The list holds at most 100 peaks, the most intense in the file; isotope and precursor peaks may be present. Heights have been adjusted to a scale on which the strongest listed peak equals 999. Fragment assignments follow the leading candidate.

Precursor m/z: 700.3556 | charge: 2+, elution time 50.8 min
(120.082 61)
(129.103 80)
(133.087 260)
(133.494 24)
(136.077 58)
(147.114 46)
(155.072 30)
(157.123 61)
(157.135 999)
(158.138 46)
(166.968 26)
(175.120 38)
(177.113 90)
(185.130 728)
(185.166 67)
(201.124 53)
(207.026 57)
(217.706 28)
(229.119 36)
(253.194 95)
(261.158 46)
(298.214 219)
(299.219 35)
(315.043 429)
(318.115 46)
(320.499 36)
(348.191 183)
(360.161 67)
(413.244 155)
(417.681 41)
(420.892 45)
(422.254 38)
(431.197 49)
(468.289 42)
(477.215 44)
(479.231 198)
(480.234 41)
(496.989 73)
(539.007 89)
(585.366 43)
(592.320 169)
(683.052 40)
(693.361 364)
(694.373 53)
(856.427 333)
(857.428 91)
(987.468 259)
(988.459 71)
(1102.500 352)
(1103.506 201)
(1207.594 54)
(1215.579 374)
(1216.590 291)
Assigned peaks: y1 +K at 147.114, y2 +N at 261.158, y3 +S at 348.191, y4 +M at 479.231, y5 +L at 592.320, y6 +T at 693.361, y7 +Y at 856.427, y8 +M at 987.468, y9 +D at 1102.500, y10 +L at 1215.579, b2 +AI at 185.130, b3 +L at 298.214, b4 +D at 413.244, y1-H2O at 129.103, a2 at 157.135, internal LD-CO at 201.124, internal LD at 229.119, internal LDM at 360.161, imm(Y) at 136.077, a2 isotope at 158.138, b3 isotope at 299.219, y4 isotope at 480.234, y7 isotope at 857.428, y9 isotope at 1103.506, y10 isotope at 1216.590
Peptide: AILDMYTLMSNK
Estimated confidence: secure
Formula: C61H102N14O19S2
Explained intensity: 73%
From protein: Tropomodulin-4 (TMOD4, Q9NZQ9)
Precursor neutral mass: 1398.697 Da

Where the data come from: The sample was prepared from Homo sapiens. Method used for fragmentation: HCD.